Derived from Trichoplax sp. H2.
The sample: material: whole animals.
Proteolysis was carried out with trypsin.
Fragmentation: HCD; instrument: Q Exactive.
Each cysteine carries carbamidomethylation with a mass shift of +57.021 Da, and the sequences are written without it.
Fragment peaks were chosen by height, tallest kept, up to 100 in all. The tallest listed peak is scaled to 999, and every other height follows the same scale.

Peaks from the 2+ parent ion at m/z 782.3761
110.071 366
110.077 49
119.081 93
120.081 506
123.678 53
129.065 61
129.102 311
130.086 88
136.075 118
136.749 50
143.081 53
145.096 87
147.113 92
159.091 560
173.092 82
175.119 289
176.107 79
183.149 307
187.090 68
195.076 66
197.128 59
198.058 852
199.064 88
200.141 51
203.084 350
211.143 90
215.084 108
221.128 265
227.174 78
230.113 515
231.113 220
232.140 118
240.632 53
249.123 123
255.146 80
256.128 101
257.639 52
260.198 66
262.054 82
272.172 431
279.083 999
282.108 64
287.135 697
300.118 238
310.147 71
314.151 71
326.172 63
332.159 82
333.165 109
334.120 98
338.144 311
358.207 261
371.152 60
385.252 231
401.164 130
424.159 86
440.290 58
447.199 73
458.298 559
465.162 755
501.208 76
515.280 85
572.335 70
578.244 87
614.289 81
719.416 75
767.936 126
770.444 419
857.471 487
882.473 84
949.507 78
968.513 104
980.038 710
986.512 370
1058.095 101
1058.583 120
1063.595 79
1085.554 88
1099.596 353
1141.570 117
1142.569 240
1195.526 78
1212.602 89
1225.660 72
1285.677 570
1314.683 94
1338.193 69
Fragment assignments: y(1) = 147.113, y(2) = 260.198, y(4) = 458.298, y(5) = 572.335, y(7) = 770.444, y(8) = 857.471, y(9) = 986.512, y(10) = 1099.596, y(11) = 1285.677, b(2) = 279.083, b(3) = 465.162, b(4) = 578.244, y(1)-18 = 129.102, y(1)-17 = 130.086, y(4)-18 = 440.290, b(2)-64 = 215.084, b(3)-64 = 401.164, W immonium = 159.091
Ranked matches: {"MM[Oxidation]WLESPTNPTLK": "tentative", "M[Oxidation]MWLESPTNPTLK": "speculative"}
The fragments leave the site open.
Protein match: cystathionine gamma-lyase (TRIADDRAFT_36312, B3S3W7) | Residues: 142-154 | Precursor neutral mass: 1562.738 Da